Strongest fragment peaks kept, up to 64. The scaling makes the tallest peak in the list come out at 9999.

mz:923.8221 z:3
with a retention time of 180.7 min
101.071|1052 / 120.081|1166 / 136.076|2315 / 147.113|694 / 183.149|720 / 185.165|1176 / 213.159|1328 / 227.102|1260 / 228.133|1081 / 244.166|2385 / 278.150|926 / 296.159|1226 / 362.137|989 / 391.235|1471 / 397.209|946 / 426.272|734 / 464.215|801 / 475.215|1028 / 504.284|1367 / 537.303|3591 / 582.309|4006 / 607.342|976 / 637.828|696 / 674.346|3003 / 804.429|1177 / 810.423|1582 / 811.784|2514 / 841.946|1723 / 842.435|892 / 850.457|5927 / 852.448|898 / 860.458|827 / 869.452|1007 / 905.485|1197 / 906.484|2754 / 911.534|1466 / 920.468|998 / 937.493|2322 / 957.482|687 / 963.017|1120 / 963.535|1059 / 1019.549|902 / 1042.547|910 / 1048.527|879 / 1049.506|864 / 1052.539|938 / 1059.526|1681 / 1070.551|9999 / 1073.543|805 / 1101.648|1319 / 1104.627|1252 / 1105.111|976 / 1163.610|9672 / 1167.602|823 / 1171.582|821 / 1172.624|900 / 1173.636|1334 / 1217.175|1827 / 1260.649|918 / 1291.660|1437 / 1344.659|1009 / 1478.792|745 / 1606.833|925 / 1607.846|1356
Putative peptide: KN[Deamidated]GYPLPEGLPPTLQPEYLQAAFPK, 0.99
Chemical formula: C131H197N29O37
Error: +0.7 ppm
Neutral mass: 2768.444 Da
Identified fragments:
ion	m/z
immonium Q	101.07
immonium F	120.08
immonium Y	136.08
y1	147.11
b2-NH3	227.10
y2	244.17
internal PPT-H2O	278.15
internal PPT	296.16
y3	391.24
internal LPEG	397.21
b4	464.22
internal PPTLQ	537.30
y10^2	582.31
internal PLPEGL	607.34
y11-NH3^2	637.83
b6	674.35
y15-NH3^2	841.95
y15^2	850.46
b16^2	852.45
b10-H2O	1052.54
b10	1070.55
y20^2	1105.11
y10	1163.61
b11	1167.60
y11	1291.66
b14	1478.79
b15	1606.83
b15 isotope	1607.85

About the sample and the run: The analysed material came from Homo sapiens. The sample: material: prostate tissue, FFPE radical prostatectomy; extract: whole cell protein extract, FASP digest; method: super-SILAC spike-in, SAX fractionation, Q Exactive. The proteins had been digested by trypsin. Fragmentation: HCD.